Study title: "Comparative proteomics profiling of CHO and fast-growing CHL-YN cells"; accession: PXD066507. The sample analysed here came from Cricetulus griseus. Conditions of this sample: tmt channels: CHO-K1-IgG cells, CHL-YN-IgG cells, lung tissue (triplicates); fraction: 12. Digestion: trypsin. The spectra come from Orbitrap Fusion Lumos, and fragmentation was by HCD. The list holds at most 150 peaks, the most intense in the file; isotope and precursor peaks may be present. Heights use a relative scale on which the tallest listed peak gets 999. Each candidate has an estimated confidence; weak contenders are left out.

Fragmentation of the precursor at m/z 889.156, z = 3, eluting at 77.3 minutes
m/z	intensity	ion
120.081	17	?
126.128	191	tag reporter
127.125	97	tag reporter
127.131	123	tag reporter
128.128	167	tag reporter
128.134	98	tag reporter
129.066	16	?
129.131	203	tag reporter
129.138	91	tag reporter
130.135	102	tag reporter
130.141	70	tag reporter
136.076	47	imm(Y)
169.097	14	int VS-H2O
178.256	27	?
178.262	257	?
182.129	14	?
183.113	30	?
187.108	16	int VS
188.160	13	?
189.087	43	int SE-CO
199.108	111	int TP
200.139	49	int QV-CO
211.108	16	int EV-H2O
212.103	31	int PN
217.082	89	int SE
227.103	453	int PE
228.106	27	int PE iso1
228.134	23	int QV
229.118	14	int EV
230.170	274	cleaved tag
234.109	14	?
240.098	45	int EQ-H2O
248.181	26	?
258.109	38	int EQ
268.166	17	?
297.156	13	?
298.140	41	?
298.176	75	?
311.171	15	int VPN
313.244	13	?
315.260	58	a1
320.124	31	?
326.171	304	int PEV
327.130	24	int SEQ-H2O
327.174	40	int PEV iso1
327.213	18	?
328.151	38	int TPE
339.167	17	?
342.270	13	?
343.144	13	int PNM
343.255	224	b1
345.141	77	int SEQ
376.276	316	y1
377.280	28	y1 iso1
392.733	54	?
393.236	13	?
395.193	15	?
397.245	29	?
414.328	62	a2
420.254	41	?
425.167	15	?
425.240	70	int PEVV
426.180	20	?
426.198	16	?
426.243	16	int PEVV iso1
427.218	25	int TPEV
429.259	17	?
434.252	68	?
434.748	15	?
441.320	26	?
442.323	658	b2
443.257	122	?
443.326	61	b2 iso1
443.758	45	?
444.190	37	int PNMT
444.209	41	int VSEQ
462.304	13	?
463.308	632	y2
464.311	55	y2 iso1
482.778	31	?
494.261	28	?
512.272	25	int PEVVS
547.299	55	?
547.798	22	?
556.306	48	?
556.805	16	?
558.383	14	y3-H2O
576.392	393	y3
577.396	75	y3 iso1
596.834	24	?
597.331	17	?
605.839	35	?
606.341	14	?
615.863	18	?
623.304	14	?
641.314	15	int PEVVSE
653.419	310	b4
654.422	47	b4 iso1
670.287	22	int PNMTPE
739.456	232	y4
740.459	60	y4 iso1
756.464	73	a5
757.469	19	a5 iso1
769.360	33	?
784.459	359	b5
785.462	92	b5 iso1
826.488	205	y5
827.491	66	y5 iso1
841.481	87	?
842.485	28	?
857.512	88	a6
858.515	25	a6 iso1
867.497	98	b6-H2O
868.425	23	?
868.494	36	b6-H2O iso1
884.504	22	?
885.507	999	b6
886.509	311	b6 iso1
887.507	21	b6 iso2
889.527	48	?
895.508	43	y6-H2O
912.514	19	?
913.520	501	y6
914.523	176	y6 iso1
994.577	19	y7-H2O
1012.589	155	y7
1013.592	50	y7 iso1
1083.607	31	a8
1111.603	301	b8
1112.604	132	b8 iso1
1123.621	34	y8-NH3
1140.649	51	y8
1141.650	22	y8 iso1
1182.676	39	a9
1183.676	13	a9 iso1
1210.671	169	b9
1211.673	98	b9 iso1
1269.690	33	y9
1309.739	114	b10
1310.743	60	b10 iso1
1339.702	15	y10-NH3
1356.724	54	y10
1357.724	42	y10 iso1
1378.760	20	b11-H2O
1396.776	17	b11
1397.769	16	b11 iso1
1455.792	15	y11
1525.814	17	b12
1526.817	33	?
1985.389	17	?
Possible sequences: {"[TMT6plex]-LVPNMTPEVVSEQVSSYLSK[TMT6plex]": 0.99}
Molecular formula: C113[13C]8H199N25[15N]2O37S
Matched intensity: 86%
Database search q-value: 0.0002
Protein match: Cytosolic non-specific dipeptidase (Cndp2, G3I692)
Protein positions: 344-363
Stretches of unproven order: P3-N4, P7-E8